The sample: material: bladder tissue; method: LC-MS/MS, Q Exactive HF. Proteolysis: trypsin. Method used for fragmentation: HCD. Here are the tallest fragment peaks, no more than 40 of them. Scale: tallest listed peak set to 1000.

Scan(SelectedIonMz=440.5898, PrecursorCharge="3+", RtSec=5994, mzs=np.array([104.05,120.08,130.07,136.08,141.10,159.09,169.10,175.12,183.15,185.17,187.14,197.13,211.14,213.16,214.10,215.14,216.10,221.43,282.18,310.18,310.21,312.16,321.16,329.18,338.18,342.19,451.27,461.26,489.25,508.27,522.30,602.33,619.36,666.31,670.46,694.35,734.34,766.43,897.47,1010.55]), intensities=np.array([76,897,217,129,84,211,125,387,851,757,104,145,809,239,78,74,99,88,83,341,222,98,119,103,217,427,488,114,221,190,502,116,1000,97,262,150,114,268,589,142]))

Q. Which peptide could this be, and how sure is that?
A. VLPIMFPALYR
How sure: 99%
Alternative assignments: none found

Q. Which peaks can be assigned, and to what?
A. 104.05: imm(M); 120.08: imm(F); 136.08: imm(Y); 141.10: internal PA-CO; 169.10: internal PA; 175.12: y1; 183.15: internal LP-CO; 185.17: a2; 211.14: internal LP; 213.16: b2; 282.18: internal PAL; 310.18: y5^2; 310.21: b3; 321.16: y2-NH3; 338.18: y2; 342.19: internal PIM; 451.27: y3; 489.25: internal PIMF; 522.30: y4; 602.33: y5-NH3; 619.36: y5; 766.43: y6; 897.47: y7; 1010.55: y8

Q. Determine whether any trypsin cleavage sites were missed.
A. The peptide contains none.

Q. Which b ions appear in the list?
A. b2 and b3.